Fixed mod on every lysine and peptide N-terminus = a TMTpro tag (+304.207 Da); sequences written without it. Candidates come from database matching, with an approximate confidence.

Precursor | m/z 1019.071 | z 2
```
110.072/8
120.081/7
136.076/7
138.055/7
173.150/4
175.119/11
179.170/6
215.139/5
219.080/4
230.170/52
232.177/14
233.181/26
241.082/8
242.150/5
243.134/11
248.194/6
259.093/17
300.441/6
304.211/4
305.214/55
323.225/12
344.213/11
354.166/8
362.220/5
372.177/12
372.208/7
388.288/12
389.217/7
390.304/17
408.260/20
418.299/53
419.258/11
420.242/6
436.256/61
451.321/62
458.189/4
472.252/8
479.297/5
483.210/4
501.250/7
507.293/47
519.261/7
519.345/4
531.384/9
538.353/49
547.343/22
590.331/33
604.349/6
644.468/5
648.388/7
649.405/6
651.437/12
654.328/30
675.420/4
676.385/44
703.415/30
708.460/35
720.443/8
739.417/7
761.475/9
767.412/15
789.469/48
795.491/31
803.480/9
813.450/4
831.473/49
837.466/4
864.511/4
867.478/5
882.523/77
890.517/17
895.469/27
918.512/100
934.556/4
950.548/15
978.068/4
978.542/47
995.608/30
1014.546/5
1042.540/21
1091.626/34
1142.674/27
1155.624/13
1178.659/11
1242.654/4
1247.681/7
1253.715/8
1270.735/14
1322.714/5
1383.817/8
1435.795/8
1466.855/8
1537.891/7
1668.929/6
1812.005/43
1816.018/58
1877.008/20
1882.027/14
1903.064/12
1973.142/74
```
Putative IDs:
- MAM[Oxidation]LQFISSGLSK (99%)
Chemical formula: C78[13C]14H155N17[15N]4O25S2; Monoisotopic mass: 2036.1296 Da; Bonds covered: 12 of 12; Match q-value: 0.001; Species: Homo sapiens; Neutral mass: 2036.127 Da; Cleavage: one end was not made by the enzyme; Residues the ladder does not order: none
Labelled peaks: 451.321 y1 | 538.353 y2 | 651.437 y3 | 708.460 y4 | 795.491 y5 | 882.523 y6 | 995.608 y7 | 1142.674 y8 | 1270.735 y9 | 1383.817 y10 | 436.256 b1 | 507.293 b2 | 654.328 b3 | 767.412 b4 | 895.469 b5 | 1042.540 b6 | 1155.624 b7 | 1242.654 b8 | 864.511 y6-H2O | 1253.715 y9-NH3 | 1466.855 y11-CH4SO | 1537.891 y12-CH4SO | 590.331 b3-CH4SO | 703.415 b4-CH4SO | 831.473 b5-CH4SO | 978.542 b6-CH4SO | 1091.626 b7-CH4SO | 1178.659 b8-CH4SO | 1322.714 b10-CH4SO | 1435.795 b11-CH4SO | 408.260 a1 | 479.297 a2 | 739.417 a4 | 867.478 a5 | 1014.546 a6 | 389.217 internal LQF | 120.081 Imm-F | 305.214 tag ion

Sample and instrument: Organism: Homo sapiens. Protease: trypsin. Spectrometer: Q Exactive HF-X. Where isotope peaks gave a fragment's charge, it was converted to its singly charged m/z.